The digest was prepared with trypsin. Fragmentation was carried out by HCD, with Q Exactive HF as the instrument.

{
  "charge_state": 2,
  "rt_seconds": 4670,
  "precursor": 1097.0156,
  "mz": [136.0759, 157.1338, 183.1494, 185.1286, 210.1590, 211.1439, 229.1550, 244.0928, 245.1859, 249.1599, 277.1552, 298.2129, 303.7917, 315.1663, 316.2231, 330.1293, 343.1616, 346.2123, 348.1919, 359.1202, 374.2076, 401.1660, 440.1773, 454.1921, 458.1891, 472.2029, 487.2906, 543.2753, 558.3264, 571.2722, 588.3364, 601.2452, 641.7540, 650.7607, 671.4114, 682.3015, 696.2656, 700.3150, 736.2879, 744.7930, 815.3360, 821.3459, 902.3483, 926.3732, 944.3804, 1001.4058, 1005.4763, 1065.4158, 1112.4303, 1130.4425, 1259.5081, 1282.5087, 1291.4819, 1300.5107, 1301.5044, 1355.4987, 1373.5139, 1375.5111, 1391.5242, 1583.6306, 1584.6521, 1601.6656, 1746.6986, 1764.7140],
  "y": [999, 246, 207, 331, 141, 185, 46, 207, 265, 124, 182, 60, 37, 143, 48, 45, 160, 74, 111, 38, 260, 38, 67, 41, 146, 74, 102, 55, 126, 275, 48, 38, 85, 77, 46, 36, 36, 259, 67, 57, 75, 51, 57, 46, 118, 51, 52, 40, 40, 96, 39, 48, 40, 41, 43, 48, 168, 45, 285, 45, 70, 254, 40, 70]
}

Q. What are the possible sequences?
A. GADVDLEDEGEC(+57.02)TPLYIAIL
Assignment confidence: firm

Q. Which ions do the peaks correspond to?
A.
ion	m/z
imm(Y)	136.0759
int IA-CO	157.1338
int PL-CO	183.1494
int IA	185.1286
int PL	211.1439
b3	244.0928
y2	245.1859
int LY-CO	249.1599
int LY	277.1552
y3-H2O	298.2129
a4	315.1663
y3	316.2231
int DVD	330.1293
b4	343.1616
int YIA	348.1919
int PLY	374.2076
int ADVD	401.1660
b5-H2O	440.1773
b5	458.1891
int PLYI	487.2906
a6	543.2753
int PLYIA	558.3264
b6	571.2722
int PLYIAI	671.4114
b7-H2O	682.3015
b7	700.3150
b8	815.3360
b9-H2O	926.3732
b9	944.3804
b10	1001.4058
b11-H2O	1112.4303
b11	1130.4425
b13-H2O	1373.5139
b13	1391.5242
b15	1601.6656
b16	1764.7140

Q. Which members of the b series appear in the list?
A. b3, b4, b5, b6, b7, b8, b9, b10, b11, b13, b15 and b16.